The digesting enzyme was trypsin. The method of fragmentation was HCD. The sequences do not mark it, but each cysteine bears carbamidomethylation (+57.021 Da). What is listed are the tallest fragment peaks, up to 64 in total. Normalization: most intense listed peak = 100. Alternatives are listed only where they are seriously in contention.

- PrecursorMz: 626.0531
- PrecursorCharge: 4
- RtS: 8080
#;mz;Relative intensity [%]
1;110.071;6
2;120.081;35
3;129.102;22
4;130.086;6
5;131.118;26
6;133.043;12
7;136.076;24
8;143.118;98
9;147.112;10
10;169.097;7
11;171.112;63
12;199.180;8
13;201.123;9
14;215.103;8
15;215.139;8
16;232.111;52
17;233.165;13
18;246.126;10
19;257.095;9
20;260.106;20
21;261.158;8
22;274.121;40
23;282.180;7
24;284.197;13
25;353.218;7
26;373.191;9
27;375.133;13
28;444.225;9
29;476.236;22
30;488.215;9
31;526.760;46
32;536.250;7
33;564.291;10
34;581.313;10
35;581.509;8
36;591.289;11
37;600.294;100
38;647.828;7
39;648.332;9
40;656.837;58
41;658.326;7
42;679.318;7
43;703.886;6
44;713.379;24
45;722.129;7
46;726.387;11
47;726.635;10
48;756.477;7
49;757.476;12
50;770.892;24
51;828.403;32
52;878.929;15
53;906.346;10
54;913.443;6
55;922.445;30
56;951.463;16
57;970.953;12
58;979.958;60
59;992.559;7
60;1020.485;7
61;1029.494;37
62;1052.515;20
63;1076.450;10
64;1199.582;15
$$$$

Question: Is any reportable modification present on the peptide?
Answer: No modification to report.

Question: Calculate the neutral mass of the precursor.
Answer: From (m/z − 1.00728) × 4 we get 2500.183 Da.

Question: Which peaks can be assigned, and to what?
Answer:
147.112 y1 +K
564.291 y4 +RTC
679.318 y5 +D
951.463 y8 +GSK
476.236 y8(2+)
1052.515 y9 +T
526.760 y9(2+)
1199.582 y10 +F
600.294 y10(2+)
656.837 y11(2+) +L
713.379 y12(2+) +L
770.892 y13(2+) +D
828.403 y14(2+) +D
878.929 y15(2+) +T
922.445 y16(2+) +S
979.958 y17(2+) +D
1029.494 y18(2+) +V
171.112 b2 +AV
284.197 b3 +L
444.225 b4 +C
658.326 b6 +VD
1076.450 b10
129.102 y1-H2O
130.086 y1-NH3
591.289 y10-H2O(2+)
647.828 y11-H2O(2+)
913.443 y16-H2O(2+)
970.953 y17-H2O(2+)
1020.485 y18-H2O(2+)
143.118 a2
215.103 int. VD
232.111 int. CV-CO
233.165 int. LF-CO
246.126 int. LC-CO
260.106 int. CV
261.158 int. LF
274.121 int. LC
373.191 int. VLC
375.133 int. CVD
488.215 int. LCVD
120.081 imm. F
133.043 imm. C(cam)
648.332 y11-H2O(2+) 13C

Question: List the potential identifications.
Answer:
1. AVLCVDSTDDLLFTGSKDRTCK (firm, 99%)